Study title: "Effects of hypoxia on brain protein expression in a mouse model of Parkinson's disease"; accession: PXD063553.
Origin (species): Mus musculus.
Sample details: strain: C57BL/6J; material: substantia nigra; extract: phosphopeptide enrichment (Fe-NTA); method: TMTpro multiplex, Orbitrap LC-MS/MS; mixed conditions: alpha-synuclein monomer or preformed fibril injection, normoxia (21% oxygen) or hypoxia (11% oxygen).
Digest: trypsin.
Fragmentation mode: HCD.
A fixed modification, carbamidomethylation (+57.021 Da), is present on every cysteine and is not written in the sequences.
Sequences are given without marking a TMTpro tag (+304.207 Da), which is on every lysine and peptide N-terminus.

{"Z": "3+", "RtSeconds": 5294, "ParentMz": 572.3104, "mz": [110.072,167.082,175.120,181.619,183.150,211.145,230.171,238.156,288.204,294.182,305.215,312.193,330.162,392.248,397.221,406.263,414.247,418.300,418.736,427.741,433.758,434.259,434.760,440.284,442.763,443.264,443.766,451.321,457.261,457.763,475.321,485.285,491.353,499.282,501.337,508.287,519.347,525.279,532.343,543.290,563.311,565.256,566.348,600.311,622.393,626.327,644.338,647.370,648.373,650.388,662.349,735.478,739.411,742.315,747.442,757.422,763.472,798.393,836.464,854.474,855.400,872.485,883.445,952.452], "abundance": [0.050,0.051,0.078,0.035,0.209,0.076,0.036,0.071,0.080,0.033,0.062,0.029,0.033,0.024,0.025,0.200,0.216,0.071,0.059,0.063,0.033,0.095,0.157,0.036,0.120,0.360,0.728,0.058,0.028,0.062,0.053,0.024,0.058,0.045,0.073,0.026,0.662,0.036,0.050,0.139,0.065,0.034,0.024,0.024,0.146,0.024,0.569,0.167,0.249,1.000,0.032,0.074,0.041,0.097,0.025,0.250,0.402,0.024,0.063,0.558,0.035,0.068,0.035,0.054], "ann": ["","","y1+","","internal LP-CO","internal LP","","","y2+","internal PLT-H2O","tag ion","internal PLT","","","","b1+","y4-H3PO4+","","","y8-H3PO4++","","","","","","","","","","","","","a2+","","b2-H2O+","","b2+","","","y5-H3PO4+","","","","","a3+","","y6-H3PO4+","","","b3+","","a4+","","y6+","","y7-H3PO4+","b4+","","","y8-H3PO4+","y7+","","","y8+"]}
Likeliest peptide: TLMLPLTEGS[+79.9663]LR (99%)
Modifications: phosphorylation on S10 | Calculated mass: 1713.9061 Da | Mass error: +1.9 ppm | Backbone bonds with an ion: 8 of 11 | Source protein: Mitoguardin 2 (Miga2, Q8BK03) | Observed mass: 1713.909 Da | Residues the ladder does not order: T7-S10